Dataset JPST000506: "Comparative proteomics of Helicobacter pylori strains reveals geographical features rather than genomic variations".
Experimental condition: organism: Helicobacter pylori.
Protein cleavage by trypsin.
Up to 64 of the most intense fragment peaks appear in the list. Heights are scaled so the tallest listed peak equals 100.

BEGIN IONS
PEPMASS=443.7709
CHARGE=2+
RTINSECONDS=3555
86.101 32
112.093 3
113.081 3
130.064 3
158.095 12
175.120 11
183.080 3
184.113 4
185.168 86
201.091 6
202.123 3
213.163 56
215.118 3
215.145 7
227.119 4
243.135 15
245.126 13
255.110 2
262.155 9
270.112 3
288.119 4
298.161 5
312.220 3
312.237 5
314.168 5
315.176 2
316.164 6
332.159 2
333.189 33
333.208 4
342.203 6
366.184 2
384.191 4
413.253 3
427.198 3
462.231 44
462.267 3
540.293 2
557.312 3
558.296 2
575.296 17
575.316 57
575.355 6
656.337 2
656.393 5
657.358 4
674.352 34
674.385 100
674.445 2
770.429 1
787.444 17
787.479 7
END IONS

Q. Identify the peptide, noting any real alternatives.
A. VLVIEASR
Est. probability: 0.99
Close rivals: none in contention

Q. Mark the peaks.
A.
175.120,y1
262.155,y2
333.189,y3
462.231,y4
575.316,y5
674.385,y6
787.479,y7
213.163,b2
158.095,y1-NH3
245.126,y2-NH3
315.176,y3-H2O
316.164,y3-NH3
557.312,y5-H2O
558.296,y5-NH3
657.358,y6-NH3
185.168,a2
243.135,int. IE
270.112,int. EAS-H2O
288.119,int. EAS
342.203,int. VIE

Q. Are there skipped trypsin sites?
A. None were missed.

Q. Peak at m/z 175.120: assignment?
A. The signal at m/z 175.120 is annotated y1: the last residue (R), charge 1+.

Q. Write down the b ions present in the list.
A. b2.

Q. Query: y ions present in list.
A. y1, y2, y3, y4, y5, y6 and y7.